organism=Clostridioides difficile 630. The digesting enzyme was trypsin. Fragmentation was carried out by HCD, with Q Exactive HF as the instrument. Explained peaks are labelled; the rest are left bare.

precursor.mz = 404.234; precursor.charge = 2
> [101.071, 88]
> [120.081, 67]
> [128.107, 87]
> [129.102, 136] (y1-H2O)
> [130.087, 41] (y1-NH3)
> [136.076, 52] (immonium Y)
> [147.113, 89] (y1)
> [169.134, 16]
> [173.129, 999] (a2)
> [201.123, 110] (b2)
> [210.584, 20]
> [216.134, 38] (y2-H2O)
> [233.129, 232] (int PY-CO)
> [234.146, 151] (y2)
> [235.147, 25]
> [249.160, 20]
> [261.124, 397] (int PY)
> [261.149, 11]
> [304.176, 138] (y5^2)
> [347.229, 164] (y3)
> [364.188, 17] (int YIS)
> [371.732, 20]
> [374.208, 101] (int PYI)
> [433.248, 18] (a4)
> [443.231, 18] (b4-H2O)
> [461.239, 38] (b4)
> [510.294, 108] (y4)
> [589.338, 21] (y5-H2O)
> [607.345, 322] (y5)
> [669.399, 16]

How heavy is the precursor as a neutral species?
The m/z less the proton mass (1.00728), all multiplied by 2, is 806.453 Da.

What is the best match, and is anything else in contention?
TVPYISK
Match probability: 98%

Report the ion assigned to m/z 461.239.
That's b4 at m/z 461.239, in other words the first 4 residues (TVPY), charge 1+.

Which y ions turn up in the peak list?
y1, y2, y3, y4 and y5.

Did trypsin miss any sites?
No missed cleavages.

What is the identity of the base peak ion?
Ion a2 is the peak at m/z 173.129: the first 2 residues (TV), charge 1+, minus CO.